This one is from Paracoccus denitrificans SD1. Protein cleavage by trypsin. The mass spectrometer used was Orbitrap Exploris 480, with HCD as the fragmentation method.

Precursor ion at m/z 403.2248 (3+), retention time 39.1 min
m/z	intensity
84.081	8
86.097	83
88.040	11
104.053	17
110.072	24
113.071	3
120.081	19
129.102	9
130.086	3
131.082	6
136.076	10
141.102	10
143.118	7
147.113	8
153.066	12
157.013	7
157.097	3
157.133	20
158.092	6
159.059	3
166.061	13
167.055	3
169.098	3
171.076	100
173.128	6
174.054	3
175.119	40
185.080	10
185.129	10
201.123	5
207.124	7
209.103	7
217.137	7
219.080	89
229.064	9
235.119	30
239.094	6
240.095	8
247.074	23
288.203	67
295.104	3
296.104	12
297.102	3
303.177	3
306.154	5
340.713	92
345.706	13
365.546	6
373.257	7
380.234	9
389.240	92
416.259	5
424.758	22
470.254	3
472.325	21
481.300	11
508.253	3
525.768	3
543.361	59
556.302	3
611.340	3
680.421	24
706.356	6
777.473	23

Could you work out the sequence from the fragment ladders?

Charge 3+ and m/z 403.2248 put the neutral mass of the precursor at 1206.653 Da.

y series, reading in from the C-terminus, initial value water plus a proton (19.018):
y1 175.119: +156.101 = R
y3 373.257: +198.138 = tentatively V + V
y4 472.325: +99.068 = V
y5 543.361: +71.036 = A
y6 680.421: +137.060 = H
y7 777.473: +97.052 = P
What remains between the final y ion and the whole peptide (MH+)? 430.19 = a gap, not read here

These steps get as far as [gap 430.19]PHAV[gap 198.138]R, leaving the gaps open.

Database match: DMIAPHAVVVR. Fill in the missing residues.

The gap of 430.19 is DMIA, calculated 430.189.
The gap of 198.138 is VV, calculated 198.137.
Whole peptide: calculated 1206.654 Da, measured 1206.653.

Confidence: 0.99
Peak identities:
immonium L/I	86.097
a(1)+	88.040
immonium M	104.053
immonium H	110.072
internal AP-CO	141.102
internal IA-CO	157.133
y(1)-NH3+	158.092
internal AP	169.098
y(1)+	175.119
internal IA	185.129
internal PH-CO	207.124
internal HA	209.103
a(2)+	219.080
b(2)-H2O+	229.064
internal PH	235.119
b(2)+	247.074
internal APH	306.154
y(6)++	340.713
y(3)+	373.257
y(7)++	389.240
y(8)++	424.758
y(4)+	472.325
y(9)++	481.300
y(5)+	543.361
y(6)+	680.421
y(7)+	777.473